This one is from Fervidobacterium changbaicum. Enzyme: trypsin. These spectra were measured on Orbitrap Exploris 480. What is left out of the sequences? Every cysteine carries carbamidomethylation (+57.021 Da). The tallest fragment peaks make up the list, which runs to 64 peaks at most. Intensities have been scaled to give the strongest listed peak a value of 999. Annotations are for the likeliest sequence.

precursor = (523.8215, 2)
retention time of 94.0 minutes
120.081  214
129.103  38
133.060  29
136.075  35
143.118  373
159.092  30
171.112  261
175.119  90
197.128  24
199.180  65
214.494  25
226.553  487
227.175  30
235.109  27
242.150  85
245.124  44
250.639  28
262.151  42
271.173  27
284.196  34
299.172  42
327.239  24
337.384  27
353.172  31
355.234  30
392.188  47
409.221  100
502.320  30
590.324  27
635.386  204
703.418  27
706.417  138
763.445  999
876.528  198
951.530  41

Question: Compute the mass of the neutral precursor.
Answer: Neutral mass: 1045.628 Da; formula: (m/z − 1.00728) × 2.

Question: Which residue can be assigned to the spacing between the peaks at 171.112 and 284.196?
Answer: It works out to 113.084, which fits leucine or isoleucine (L/I) (residue mass 113.084).

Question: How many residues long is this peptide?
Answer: 10 amino acid residues.

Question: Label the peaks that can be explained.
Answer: [(175.119, "y1"), (262.151, "y2"), (409.221, "y3"), (635.386, "y5"), (706.417, "y6"), (763.445, "y7"), (876.528, "y8"), (171.112, "b2"), (284.196, "b3"), (245.124, "y2-NH3"), (392.188, "y3-NH3"), (143.118, "a2"), (199.180, "LI-CO internal"), (227.175, "LI internal"), (235.109, "FS internal"), (242.150, "IGA internal"), (355.234, "LIGA internal"), (120.081, "imm F")]

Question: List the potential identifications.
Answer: GLIGALLFSR
How sure: very strong, 99%
Competing matches: n/a

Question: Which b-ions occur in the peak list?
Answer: b2 and b3.

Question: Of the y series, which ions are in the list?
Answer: y1, y2, y3, y5, y6, y7 and y8.

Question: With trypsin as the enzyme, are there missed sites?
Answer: No, none.